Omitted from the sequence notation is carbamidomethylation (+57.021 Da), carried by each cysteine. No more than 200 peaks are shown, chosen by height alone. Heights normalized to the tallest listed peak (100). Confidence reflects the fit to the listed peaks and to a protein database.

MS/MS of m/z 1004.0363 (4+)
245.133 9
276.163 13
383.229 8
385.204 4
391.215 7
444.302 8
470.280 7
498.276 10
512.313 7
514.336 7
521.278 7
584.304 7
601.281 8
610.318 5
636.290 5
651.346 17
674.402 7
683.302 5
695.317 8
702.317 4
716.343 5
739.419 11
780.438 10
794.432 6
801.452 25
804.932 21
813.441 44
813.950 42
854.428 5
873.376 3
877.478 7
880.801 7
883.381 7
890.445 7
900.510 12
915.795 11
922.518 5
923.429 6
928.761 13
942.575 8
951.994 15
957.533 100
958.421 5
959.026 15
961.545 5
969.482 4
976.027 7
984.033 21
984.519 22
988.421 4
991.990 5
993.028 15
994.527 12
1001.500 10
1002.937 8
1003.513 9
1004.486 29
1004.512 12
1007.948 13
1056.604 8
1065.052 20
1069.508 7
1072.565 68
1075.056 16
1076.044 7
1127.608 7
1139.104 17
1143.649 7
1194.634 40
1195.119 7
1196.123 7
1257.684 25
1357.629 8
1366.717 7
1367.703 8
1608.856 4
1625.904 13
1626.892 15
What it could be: {"LMPGVLQIADGTHLILDETELQPGTLNSVGVENANLLK": "good, 90%"}
Modified residues: none | Chemical formula: C176H294N46O58S | Matched intensity: 43% | Cleavages seen: 13 of 37 | Residues whose order the peaks leave open: L1-M2, P3-V5, L6-Q7, I8-I15, L16-E18, T19-L21, P23-L26, E32-K38
What each peak is: 245.13 [b2], 470.28 [a5], 498.28 [b5], 739.42 [b7], 780.44 [b15^2], 801.45 [y7], 804.93 [y16-NH3^2], 813.44 [y16^2], 813.95 [y16^2 iso1], 877.48 [y17^2], 900.51 [y8], 957.53 [y9], 959.03 [b18^2], 1056.60 [y10], 1065.05 [b20-H2O^2], 1143.65 [y11], 1194.63 [b22^2], 1257.68 [y12], 1608.86 [y16-NH3], 1625.90 [y16]

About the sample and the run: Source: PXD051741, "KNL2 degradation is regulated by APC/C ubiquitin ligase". Origin (species): Arabidopsis thaliana. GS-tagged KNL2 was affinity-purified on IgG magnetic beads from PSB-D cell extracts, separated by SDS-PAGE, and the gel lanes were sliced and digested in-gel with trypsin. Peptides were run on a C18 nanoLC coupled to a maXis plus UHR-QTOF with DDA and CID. Cleavage enzyme: trypsin. Instrument | maXis.